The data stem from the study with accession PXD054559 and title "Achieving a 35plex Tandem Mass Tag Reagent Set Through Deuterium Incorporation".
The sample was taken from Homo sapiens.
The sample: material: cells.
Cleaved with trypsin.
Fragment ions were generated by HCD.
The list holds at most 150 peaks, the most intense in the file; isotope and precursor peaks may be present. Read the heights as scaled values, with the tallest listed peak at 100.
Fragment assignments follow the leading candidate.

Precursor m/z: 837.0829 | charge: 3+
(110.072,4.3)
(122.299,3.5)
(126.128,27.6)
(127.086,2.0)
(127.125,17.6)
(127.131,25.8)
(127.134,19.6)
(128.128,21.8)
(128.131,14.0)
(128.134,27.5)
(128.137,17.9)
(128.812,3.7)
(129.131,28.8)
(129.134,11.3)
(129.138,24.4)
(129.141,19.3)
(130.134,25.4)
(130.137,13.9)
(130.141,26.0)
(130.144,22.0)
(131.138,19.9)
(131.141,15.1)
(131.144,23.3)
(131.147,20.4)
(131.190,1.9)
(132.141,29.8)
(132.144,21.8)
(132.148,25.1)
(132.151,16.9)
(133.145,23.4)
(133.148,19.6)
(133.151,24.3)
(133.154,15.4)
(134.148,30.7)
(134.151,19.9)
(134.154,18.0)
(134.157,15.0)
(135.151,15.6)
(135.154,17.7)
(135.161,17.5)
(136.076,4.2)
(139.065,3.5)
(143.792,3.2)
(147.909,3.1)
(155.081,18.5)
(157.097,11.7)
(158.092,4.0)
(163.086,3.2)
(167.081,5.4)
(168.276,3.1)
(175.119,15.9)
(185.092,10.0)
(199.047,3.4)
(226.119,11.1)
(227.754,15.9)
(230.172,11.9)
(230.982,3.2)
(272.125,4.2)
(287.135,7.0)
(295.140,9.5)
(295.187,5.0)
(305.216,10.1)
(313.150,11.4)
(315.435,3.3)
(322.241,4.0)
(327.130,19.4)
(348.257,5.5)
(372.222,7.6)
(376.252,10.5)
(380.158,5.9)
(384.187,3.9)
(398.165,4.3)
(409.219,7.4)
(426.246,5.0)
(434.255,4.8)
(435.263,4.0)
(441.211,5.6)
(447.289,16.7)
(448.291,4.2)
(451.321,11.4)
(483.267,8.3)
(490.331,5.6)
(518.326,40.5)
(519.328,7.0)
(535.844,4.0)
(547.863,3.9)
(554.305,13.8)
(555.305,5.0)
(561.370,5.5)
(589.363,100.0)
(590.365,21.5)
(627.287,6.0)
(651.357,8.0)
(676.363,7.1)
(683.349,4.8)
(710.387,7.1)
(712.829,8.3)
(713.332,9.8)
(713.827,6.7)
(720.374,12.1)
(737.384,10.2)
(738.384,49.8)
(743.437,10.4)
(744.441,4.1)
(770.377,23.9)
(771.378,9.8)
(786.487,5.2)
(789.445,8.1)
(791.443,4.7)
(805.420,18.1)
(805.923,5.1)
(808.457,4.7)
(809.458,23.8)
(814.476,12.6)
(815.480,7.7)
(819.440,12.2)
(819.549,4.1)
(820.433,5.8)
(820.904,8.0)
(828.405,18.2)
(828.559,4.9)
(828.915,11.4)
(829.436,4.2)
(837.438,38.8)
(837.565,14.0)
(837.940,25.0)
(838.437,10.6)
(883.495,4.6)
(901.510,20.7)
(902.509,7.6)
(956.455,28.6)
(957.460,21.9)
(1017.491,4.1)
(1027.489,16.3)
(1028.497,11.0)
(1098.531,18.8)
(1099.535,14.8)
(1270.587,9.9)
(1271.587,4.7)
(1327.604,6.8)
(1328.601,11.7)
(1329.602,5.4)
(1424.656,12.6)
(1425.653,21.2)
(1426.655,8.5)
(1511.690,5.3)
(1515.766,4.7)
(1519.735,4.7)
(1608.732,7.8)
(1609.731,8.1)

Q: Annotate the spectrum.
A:
y1 +R 175.119
y4 +PGP 426.246
y5 +G 483.267
y6 +A 554.305
y7 +E 683.349
y8 +S 770.377
y9 +W 956.455
y10 +A 1027.489
y11 +A 1098.531
y13 +GD 1270.587
y14 +G 1327.604
y15 +P 1424.656
y15++ 712.829
y16 +S 1511.690
y17 +P 1608.732
b1 +(tmtpro)-A 376.252
b2 +A 447.289
b3 +A 518.326
b4 +A 589.363
b6 +PG 743.437
b7 +A 814.476
b8 +S 901.510
y1-NH3 158.092
y4-NH3 409.219
y13-NH3++ 627.287
b8-H2O 883.495
a1 348.257
a3 490.331
a4 561.370
internal PG-CO 127.086
internal PG 155.081
internal SP-CO 157.097
internal SP-H2O 167.081
internal SP 185.092
internal APG 226.119
internal SPS 272.125
internal PGAS 313.150
internal PGGD 327.130
internal PGGDA 398.165
tag ion 305.216
reporter 126.128
reporter 127.125
reporter 127.131
reporter 127.134
reporter 128.128
reporter 128.131
reporter 128.134
reporter 128.137
reporter 129.131
reporter 129.134
reporter 129.138
reporter 129.141
reporter 130.134
reporter 130.137
reporter 130.141
reporter 130.144
reporter 131.138
reporter 131.141
reporter 131.144
reporter 131.147
reporter 132.141
reporter 132.144
reporter 132.148
reporter 132.151
reporter 133.145
reporter 133.148
reporter 133.151
reporter 133.154
reporter 134.148
reporter 134.151
reporter 134.154
reporter 134.157
reporter 135.151
reporter 135.154
reporter 135.161
b2 13C 448.291
b3 13C 519.328
y6 13C 555.305
b4 13C 590.365
y15++ 13C 713.332
b6 13C 744.441
y8 13C 771.378
b7 13C 815.480
b8 13C 902.509
y9 13C 957.460
y10 13C 1028.497
y11 13C 1099.535
y13 13C 1271.587
y15 13C 1425.653
y15 13C2 1426.655
y17 13C 1609.731

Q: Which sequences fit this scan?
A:
* (tmtpro)-AAAAPGASPSPGGDAAWSEAGPGPR (confidence 0.99)

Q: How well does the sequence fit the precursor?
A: Theoretical m/z = 837.0845, thus error = -2.0 ppm.

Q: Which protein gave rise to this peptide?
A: DNA mismatch repair protein Msh6 (MSH6, P52701), residues 34 to 58.

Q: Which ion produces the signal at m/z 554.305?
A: The m/z 554.305 peak is y6, meaning the last 6 residues (AGPGPR), charge 1+.

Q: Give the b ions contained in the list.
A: b1, b2, b3, b4, b6, b7 and b8.